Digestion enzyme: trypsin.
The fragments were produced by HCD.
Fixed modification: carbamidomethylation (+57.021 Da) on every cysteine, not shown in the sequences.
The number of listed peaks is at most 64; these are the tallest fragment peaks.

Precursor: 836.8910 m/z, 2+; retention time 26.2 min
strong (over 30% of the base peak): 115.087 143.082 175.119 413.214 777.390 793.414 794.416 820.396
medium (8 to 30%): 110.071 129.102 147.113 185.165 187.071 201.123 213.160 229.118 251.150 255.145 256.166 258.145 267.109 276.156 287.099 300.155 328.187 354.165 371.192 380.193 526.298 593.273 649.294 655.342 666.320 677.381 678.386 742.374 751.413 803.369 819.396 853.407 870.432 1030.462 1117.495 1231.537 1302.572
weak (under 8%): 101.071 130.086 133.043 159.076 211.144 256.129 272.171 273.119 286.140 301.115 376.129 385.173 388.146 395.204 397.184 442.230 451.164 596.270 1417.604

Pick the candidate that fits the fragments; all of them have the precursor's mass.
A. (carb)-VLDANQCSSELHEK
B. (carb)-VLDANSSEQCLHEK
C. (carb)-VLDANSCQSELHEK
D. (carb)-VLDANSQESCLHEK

Answer: C

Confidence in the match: 0.99
Ions assigned: 101.071 Q immonium; 110.071 H immonium; 115.087 a1; 129.102 y1-H2O; 130.086 y1-NH3; 133.043 C(cam) immonium; 143.082 b1; 147.113 y1; 159.076 int. DA-CO; 187.071 int. DA; 201.123 int. LD-CO; 229.118 int. LD; 251.150 int. LH; 256.166 b2; 258.145 y2-H2O; 267.109 int. HE; 273.119 int. ANS; 276.156 y2; 300.155 int. LDA; 301.115 int. DAN; 371.192 b3; 376.129 int. SCQ; 380.193 int. ELH; 388.146 int. DANS; 395.204 y3-H2O; 413.214 y3; 442.230 b4; 526.298 y4; 655.342 y5; 742.374 y6; 853.407 y7-NH3; 870.432 y7; 1030.462 y8; 1117.495 y9; 1231.537 y10; 1302.572 y11; 1417.604 y12